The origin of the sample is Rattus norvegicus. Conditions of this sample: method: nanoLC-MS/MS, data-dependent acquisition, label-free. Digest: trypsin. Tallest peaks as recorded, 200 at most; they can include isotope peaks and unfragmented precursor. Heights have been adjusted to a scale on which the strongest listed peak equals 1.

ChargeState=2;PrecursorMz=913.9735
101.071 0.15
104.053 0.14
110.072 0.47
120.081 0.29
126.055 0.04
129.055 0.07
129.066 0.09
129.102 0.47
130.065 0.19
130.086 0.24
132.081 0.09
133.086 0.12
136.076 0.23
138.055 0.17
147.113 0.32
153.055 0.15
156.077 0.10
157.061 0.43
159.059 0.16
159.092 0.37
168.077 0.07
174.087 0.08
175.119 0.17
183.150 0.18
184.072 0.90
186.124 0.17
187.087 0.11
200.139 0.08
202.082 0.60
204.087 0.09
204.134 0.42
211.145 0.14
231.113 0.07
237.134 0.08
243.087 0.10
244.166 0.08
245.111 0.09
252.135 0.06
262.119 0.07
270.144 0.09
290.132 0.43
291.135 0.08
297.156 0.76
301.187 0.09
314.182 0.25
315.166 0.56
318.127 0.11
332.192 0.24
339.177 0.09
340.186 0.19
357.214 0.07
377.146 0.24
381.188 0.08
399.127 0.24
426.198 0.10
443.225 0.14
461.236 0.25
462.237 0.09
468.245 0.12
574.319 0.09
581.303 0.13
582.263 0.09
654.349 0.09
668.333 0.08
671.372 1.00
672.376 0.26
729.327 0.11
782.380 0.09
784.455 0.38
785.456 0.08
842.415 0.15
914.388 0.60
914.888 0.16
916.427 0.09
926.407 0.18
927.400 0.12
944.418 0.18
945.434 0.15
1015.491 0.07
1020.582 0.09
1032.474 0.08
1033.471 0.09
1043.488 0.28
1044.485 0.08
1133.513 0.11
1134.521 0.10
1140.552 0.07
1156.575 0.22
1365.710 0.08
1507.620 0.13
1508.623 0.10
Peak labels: 671.372 -> y6 | 184.072 -> b2-H2O | 297.156 -> b3-H2O | 202.082 -> b2 | 315.166 -> b3 | 110.072 -> imm(H) | 129.102 -> y1-H2O | 204.134 -> y2 | 784.455 -> y7 | 147.113 -> y1 | 120.081 -> imm(F) | 1043.488 -> b10 | 672.376 -> y6 iso1 | 314.182 -> y3-H2O | 461.236 -> y4 | 130.086 -> y1-NH3 | 332.192 -> y3 | 1156.575 -> b11 | 340.186 -> internal PLE | 944.418 -> b9 | 926.407 -> b9-H2O | 183.150 -> internal LP-CO | 186.124 -> y2-H2O | 101.071 -> imm(Q) | 443.225 -> y4-H2O | 211.145 -> internal LP | 468.245 -> internal PLEQ | 916.427 -> a9 | 654.349 -> y6-NH3 | 462.237 -> internal SIFN | 1020.582 -> y9 | 574.319 -> y5 | 381.188 -> internal GSHV | 174.087 -> a2 | 785.456 -> y7 iso1 | 1044.485 -> b10 iso1 | 1365.710 -> y13 | 237.134 -> internal HV | 1015.491 -> a10 | 262.119 -> internal FN
Candidate: (+57.02)-GSIFNSGSHVLPLEQGK (75%); else none of these (25%)
Measured neutral mass: 1825.932 Da